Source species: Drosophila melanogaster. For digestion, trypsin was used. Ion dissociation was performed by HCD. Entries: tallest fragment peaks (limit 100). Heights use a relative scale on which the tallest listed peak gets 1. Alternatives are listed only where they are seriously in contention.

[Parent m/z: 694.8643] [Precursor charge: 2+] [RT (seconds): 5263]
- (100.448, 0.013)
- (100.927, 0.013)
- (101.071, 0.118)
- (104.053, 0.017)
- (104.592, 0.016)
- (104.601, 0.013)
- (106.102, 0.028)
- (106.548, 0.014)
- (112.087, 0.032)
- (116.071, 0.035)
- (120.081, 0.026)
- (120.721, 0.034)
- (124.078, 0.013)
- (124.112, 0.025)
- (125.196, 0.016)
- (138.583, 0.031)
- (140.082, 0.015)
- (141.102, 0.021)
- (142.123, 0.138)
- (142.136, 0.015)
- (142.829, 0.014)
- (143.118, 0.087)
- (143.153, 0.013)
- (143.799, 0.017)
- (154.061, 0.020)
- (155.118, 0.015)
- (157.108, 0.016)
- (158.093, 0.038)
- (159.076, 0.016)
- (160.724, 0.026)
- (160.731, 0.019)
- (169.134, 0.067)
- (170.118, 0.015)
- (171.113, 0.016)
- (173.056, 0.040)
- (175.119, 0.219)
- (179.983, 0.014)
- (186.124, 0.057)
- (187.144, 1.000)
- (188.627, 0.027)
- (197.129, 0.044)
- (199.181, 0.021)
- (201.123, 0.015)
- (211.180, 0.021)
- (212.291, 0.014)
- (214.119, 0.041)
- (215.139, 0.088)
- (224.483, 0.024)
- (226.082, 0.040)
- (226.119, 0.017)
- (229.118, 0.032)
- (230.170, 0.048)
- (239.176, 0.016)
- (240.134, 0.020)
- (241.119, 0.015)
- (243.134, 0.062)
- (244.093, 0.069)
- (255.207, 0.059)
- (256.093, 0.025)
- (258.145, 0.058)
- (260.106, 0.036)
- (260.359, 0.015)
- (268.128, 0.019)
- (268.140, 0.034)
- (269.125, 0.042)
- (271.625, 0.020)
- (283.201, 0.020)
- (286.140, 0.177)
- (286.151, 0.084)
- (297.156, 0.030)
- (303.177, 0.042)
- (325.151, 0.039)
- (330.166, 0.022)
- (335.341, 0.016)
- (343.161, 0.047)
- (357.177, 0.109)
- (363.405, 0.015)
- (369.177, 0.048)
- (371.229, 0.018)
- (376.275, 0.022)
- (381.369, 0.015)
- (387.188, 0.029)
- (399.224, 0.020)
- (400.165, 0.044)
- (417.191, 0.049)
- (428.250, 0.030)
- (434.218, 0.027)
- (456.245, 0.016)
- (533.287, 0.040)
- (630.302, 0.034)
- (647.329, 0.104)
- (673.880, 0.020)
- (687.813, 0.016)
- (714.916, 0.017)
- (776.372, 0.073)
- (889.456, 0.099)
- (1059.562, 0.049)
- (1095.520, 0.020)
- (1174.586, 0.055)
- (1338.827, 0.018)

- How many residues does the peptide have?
  Its length is 12 residues.

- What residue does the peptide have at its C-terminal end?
  R, that is, arginine.

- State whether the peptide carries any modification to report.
  Negative.

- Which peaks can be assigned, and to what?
  y1+ = 175.119; y2+ = 303.177; y3+ = 434.218; y4+ = 533.287; y5+ = 647.329; y6+ = 776.372; y7+ = 889.456; y9+ = 1059.562; y10+ = 1174.586; b2+ = 215.139; b3+ = 330.166; b4+ = 387.188; y1-H2O+ = 157.108; y1-NH3+ = 158.093; y2-NH3+ = 286.151; y3-NH3+ = 417.191; y5-NH3+ = 630.302; b2-H2O+ = 197.129; b4-H2O+ = 369.177; a2+ = 187.144; internal GL-CO = 143.118; internal GL = 171.113; internal DG = 173.056; internal NV-CO = 186.124; internal ID-CO = 201.123; internal NV = 214.119; internal EN-H2O = 226.082; internal ID = 229.118; internal IE = 243.134; internal EN = 244.093; internal MQ = 260.106; internal IDG = 286.140; internal ENV-H2O = 325.151; internal ENV = 343.161; internal IEN = 357.177; internal IDGL = 399.224; internal IENV = 456.245; imm(Q) = 101.071; imm(M) = 104.053; imm(R-NH3) = 112.087

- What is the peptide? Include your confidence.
  TIDGLIENVMQR
ID confidence: high
Other contenders: none close

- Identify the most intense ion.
  Ion: a2+. m/z: 187.144. Corresponds to the first 2 residues (TI), charge 1+, minus CO.